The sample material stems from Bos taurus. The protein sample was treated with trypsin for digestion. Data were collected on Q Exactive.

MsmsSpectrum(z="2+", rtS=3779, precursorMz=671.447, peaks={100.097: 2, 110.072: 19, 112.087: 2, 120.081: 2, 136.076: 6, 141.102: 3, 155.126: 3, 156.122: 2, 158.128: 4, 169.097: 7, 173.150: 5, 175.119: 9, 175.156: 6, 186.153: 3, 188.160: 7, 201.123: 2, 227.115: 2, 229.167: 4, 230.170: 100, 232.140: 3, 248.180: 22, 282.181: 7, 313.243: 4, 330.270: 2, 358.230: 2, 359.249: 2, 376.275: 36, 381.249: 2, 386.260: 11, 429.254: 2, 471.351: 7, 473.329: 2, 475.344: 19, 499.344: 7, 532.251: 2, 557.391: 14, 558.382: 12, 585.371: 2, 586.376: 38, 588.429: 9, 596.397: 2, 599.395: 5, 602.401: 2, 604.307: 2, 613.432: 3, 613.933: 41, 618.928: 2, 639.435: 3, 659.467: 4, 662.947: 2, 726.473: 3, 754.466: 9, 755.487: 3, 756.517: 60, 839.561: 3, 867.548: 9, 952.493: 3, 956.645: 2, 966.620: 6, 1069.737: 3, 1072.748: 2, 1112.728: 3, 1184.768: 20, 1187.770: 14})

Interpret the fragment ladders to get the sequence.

Converting the precursor at m/z 671.447 (2+) to neutral mass gives 1340.879 Da.

y series, C-terminal end first, starting from the mass of water plus a proton (19.018):
y1 376.275: +357.257 = K(+229.16)
y2 475.344: +99.069 = V
y3 588.429: +113.085 = L/I
y4 659.467: +71.038 = A
y5 756.517: +97.050 = P
Last y ion to whole peptide (MH+): 585.37 = an unassigned stretch

Here is the b series, read from the N-terminus and starting from a proton (1.007):
b? 586.376: +585.369 = an unassigned stretch
b? 754.466: +168.090 = a mass that would fit A + P
b? 867.548: +113.082 = L/I
b? 966.620: +99.072 = V
How far from the last b ion to MH+ minus water? 357.26 = K(+229.16)

Together the steps give {585.369}PALVK[TMT6plex], with each open stretch written as its mass. L stands for leucine or isoleucine, which have the same mass.

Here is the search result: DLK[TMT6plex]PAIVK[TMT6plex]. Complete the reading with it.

Gap 585.369 -> DLK[TMT6plex] (585.369)
Peptide mass: 1340.880 Da (calculated).

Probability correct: 99%
Assignments: 141.10 [int. PA-CO], 169.10 [int. PA], 201.12 [a2], 230.17 [cleaved tag], 282.18 [int. PAI], 359.25 [y1-NH3], 376.28 [y1], 381.25 [int. PAIV], 471.35 [int. LK[TMT6plex]], 475.34 [y2], 557.39 [y6++], 558.38 [a3], 586.38 [b3], 588.43 [y3], 613.93 [y7++], 639.44 [int. LK[TMT6plex]PA], 659.47 [y4], 726.47 [a5], 754.47 [b5], 756.52 [y5], 867.55 [b6], 966.62 [b7]